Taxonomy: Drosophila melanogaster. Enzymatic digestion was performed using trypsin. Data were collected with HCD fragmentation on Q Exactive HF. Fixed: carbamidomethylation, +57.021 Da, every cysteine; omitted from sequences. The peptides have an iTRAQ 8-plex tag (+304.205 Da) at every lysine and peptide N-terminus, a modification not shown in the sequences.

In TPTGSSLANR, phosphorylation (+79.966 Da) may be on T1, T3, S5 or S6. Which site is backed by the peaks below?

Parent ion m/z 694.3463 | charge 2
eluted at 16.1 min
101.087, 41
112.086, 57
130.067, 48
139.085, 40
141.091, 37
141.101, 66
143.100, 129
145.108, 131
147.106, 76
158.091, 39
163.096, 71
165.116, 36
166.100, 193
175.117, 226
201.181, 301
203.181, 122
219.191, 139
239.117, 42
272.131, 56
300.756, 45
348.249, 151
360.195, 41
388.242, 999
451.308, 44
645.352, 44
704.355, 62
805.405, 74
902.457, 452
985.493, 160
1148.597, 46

It is T1, and not T3, that fits y8 at 805.405 and y9 at 902.457. The ions y7 at 704.355, y8 at 805.405 and y9 at 902.457 fit T1 and not S5. Modification at T1 explains y7 at 704.355, y8 at 805.405 and y9 at 902.457; modification at S6 does not. The residue carrying it is T1: T(ph)PTGSSLANR.

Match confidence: firm, 99%
Peak labels: 175.117: y1, 360.195: y3, 704.355: y7, 805.405: y8, 902.457: y9, 158.091: y1-17, 272.131: y2-17, 645.352: prec-98^2, 112.086: imm(R-17)